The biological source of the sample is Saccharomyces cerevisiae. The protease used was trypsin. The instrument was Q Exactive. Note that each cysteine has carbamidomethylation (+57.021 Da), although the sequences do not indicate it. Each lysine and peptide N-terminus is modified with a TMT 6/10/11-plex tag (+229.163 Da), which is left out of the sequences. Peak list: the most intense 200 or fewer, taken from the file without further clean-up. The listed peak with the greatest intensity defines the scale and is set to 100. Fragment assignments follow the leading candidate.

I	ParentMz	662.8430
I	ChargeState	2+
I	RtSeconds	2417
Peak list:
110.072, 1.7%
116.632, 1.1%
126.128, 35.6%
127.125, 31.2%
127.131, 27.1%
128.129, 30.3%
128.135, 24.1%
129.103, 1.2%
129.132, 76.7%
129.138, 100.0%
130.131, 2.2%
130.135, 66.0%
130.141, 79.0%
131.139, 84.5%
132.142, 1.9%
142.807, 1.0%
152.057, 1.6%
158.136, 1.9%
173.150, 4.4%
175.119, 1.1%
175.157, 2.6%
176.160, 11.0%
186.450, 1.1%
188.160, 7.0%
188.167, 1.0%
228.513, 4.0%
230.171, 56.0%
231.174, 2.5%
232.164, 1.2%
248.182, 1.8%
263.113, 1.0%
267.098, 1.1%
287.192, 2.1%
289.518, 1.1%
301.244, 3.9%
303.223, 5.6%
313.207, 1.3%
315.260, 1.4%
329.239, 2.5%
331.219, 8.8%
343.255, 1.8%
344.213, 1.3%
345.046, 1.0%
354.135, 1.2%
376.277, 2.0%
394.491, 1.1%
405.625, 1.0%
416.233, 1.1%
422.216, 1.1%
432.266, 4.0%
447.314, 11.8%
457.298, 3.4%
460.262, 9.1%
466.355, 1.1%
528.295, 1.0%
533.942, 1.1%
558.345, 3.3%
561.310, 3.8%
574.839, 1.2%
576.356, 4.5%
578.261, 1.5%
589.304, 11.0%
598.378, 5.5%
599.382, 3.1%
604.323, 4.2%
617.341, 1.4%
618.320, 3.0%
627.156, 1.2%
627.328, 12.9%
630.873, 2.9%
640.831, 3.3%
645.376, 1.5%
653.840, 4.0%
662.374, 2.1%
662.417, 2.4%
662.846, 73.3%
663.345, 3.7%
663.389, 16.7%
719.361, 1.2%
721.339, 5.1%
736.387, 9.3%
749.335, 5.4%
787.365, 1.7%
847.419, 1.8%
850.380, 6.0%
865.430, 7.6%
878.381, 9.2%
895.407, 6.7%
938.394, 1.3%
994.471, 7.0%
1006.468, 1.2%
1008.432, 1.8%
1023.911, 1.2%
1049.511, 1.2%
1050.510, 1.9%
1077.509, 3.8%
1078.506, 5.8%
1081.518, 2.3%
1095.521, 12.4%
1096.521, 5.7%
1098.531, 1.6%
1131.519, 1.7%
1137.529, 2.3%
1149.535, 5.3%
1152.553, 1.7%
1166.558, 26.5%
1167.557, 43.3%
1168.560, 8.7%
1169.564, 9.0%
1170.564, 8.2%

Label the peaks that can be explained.
447.314 is y2 +KA, 576.356 is y3 +E, 736.387 is y4 +C, 865.430 is y5 +E, 994.471 is y6 +E, 331.219 is b1 +T, 460.262 is b2 +E, 589.304 is b3 +E, 749.335 is b4 +C, 878.381 is b5 +E, 618.320 is b6²⁺ +K, 558.345 is y3-H2O, 719.361 is y4-NH3, 847.419 is y5-H2O, 303.223 is a1, 432.266 is a2, 561.310 is a3, 721.339 is a4, 850.380 is a5, 653.840 is precursor-H2O²⁺, 662.846 is precursor²⁺, 230.171 is intact tag, 126.128 is tag reporter, 127.125 is tag reporter, 127.131 is tag reporter, 128.129 is tag reporter, 128.135 is tag reporter, 129.132 is tag reporter, 129.138 is tag reporter, 130.131 is tag reporter, 130.135 is tag reporter, 130.141 is tag reporter, 131.139 is tag reporter, 132.142 is tag reporter+i, 231.174 is intact tag+i, 663.345 is precursor²⁺+i

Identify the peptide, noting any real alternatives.
TEECEKA - 99%

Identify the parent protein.
Transposon Ty1-DR6 Gag polyprotein (TY1A-DR6, P0CX70), residues 40 to 46; it is shared, with other genes numbering 22.